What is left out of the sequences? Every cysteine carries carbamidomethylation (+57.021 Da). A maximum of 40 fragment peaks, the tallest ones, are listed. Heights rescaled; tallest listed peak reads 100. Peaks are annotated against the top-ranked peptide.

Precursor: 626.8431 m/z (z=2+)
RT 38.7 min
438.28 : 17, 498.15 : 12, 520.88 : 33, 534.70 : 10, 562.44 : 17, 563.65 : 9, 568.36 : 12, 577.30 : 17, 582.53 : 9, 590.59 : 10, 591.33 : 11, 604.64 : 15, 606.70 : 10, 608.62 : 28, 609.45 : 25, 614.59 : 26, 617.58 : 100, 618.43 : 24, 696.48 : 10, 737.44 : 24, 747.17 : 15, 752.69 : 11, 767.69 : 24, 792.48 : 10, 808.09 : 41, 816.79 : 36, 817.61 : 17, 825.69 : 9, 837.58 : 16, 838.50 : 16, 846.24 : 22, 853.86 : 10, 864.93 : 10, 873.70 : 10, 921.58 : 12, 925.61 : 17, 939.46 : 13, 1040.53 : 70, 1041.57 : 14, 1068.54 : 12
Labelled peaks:
* 438.28 = y3 +YKK
* 737.44 = y6 +LAD
* 838.50 = y7 +T
* 925.61 = y8 +S
* 1040.53 = y9 +D
* 520.88 = y9 2+
* 577.30 = y10 2+ +I
* 617.58 = precursor-H2O 2+
* 1041.57 = y9 13C
Possible identities:
  VIDSTLADYKK (firm)
Molecular formula: C56H93N13O19
Intensity explained: 38%
Cleavages seen: 6 of 10
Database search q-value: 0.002
Protein match: Uncharacterized protein (NWMN_2091, A0A0H3KI57)
Residues: 77-87
Taxon: Staphylococcus aureus

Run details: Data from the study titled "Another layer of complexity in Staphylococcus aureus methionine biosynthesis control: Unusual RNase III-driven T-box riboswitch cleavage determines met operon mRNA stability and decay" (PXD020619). This one is from Staphylococcus aureus subsp. aureus str. Newman. Sample details: strain: Newman; material: cells; medium: chemically defined medium without methionine; treatment: methionine addition after methionine deprivation; dose: 10 mM methionine; time: 240 min after methionine addition; method: Orbitrap Elite, label-free. Protease: trypsin. The spectra were recorded with CID fragmentation. Fragment m/z values are accurate only to about 0.5.